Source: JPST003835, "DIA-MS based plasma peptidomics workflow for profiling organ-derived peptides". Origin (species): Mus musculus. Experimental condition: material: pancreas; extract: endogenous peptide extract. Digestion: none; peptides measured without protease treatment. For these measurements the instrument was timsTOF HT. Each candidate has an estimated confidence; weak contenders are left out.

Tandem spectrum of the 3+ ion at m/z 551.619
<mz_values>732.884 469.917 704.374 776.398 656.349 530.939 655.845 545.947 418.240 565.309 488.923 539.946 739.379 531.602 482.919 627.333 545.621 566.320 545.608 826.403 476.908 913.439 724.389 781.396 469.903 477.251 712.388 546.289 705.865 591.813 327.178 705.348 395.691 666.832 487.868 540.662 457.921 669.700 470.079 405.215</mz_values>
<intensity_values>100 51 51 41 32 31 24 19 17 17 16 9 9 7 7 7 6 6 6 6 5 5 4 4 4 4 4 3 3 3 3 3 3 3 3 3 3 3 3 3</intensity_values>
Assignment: TSGPGARISSSSFSRVG - 0.99
PTMs: none; Chemical formula: C68H113N23O25; Explained intensity: 77%; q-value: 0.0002; Protein match: Keratin, type II cytoskeletal 8 (Krt8, P11679); Residues: 26-42; Taxon: Mus musculus; Precursor neutral mass: 1651.835 Da; Order not fixed by the main ion series: G5-A6, S14-G17
Explained peaks: 405.215 b9-18(2+) | 418.240 y4 | 469.917 y14(3+) | 488.923 y15(3+) | 545.608 p-18(3+) | 545.947 p-17(3+) | 565.309 y5 | 591.813 y11(2+) | 627.333 b7 | 655.845 y13(2+) | 656.349 y13(2+) M+1 | 704.374 y14(2+) | 732.884 y15(2+) | 739.379 y7 | 776.398 y16(2+) | 826.403 y8 | 913.439 y9